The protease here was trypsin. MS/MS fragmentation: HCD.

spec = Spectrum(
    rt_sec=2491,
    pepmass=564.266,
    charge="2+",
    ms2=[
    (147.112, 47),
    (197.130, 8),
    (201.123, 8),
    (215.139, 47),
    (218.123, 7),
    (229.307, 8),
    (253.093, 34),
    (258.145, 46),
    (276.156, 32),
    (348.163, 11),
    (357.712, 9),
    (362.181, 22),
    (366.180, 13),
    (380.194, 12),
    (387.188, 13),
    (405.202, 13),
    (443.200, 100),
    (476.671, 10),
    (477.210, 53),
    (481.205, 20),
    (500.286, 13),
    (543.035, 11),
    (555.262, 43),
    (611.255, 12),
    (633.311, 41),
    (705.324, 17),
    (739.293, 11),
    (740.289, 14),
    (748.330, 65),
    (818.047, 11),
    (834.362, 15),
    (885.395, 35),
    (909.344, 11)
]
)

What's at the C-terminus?
That is lysine (K).

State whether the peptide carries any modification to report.
No reportable modification.

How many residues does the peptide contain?
9 amino acid residues.

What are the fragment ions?
147.112 = y1+ | 276.156 = y2+ | 405.202 = y3+ | 633.311 = y5+ | 748.330 = y6+ | 885.395 = y7+ | 443.200 = y7++ | 380.194 = b3+ | 258.145 = y2-H2O+ | 387.188 = y3-H2O+ | 362.181 = b3-H2O+ | 477.210 = b4-H2O+ | 705.324 = b6-H2O+ | 834.362 = b7-H2O+ | 215.139 = a2+ | 555.262 = parent-H2O++ | 253.093 = int HD | 366.180 = int IHD | 481.205 = int HDLD

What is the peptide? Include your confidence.
  EIHDLDEEK (confidence 0.99)

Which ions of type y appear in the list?
y1, y2, y3, y5, y6 and y7.

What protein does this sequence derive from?
Enoyl-CoA hydratase (B9G79_09810, A0A1Z3N8T1, Bdellovibrio bacteriovorus), residues 75 to 83.

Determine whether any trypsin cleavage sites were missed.
None present.

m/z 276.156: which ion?
At m/z 276.156: y2+, corresponding to the last 2 residues (EK), charge 1+.